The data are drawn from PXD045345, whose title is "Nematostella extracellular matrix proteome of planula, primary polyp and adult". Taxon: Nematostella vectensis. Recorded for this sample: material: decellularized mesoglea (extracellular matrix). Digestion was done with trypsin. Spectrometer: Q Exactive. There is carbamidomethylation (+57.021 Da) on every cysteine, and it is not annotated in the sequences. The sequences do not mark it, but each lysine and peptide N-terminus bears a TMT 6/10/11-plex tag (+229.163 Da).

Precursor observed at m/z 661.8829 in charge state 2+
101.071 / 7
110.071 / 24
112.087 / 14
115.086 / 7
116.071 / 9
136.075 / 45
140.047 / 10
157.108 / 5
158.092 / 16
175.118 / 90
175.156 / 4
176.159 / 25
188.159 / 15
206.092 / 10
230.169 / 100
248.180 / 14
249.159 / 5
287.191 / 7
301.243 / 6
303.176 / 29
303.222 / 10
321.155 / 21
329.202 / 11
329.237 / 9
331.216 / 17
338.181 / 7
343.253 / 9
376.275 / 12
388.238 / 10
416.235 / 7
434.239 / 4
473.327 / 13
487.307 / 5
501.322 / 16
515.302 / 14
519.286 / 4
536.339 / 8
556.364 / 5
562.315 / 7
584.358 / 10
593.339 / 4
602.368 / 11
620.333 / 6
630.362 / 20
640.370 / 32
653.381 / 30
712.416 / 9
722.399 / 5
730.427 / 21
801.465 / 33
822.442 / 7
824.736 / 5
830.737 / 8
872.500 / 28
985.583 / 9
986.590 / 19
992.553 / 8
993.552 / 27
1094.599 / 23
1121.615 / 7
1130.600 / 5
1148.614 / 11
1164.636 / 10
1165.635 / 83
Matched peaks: 175.118 y1 | 338.181 y2 | 593.339 y5 | 822.442 y7 | 992.553 y9 | 331.216 b1 | 388.238 b2 | 501.322 b3 | 602.368 b4 | 730.427 b5 | 801.465 b6 | 872.500 b7 | 985.583 b8 | 157.108 y1-H2O | 158.092 y1-NH3 | 321.155 y2-NH3 | 434.239 y3-NH3 | 584.358 b4-H2O | 712.416 b5-H2O | 303.222 a1 | 473.327 a3 | 101.071 immonium Q | 112.087 immonium R-NH3 | 136.075 immonium Y | 230.169 whole tag
First choice: TGLTQAALYR
ID confidence: 0.99
Alternative assignments: none close
Mods: only the fixed ones; Error: -3.4 ppm; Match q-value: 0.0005; From protein: Peroxisomal multifunctional enzyme type 2 (NEMVEDRAFT_v1g217427, A7STV7); Residues: 489-498; Order taken from the database: none